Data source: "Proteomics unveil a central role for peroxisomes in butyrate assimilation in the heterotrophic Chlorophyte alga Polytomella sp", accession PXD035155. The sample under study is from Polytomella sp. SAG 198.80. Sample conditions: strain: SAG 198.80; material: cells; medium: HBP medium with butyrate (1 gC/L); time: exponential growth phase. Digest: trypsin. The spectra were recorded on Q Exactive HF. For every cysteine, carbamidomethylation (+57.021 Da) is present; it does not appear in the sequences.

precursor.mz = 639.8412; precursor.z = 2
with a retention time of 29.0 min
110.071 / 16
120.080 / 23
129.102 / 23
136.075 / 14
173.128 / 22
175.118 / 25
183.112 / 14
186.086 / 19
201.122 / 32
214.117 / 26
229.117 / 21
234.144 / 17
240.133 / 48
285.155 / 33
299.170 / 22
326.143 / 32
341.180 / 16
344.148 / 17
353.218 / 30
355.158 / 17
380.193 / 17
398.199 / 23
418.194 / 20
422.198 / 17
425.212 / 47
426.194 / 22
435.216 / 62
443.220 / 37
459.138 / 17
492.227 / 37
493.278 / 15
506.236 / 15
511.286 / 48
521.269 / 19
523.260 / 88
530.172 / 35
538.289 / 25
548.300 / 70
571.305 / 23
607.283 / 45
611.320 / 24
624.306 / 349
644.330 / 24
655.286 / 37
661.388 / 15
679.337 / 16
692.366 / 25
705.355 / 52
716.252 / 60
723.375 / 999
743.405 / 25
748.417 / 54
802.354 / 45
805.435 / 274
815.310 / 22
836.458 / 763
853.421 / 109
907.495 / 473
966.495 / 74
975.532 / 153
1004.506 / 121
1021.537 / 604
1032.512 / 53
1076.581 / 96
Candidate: GTVNAIVTSFNR (prob. 99%)
Molecular formula: C55H91N17O18; Theoretical neutral mass: 1277.6728 Da; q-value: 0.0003; Observed mass: 1277.668 Da
Peak annotations:
120.080  immonium F
173.128  internal-TV-28
175.118  y1
183.112  internal-TV-18
186.086  internal-NA
201.122  internal-TV
214.117  internal-VN
240.133  b3-18
285.155  internal-VNA
299.170  internal-NAI
355.158  b4-17
425.212  b5-18
426.194  b5-17
443.220  b5
506.236  y4-17
523.260  y4
607.283  y5-17
624.306  y5
723.375  y6
836.458  y7
907.495  y8
1004.506  y9-17
1021.537  y9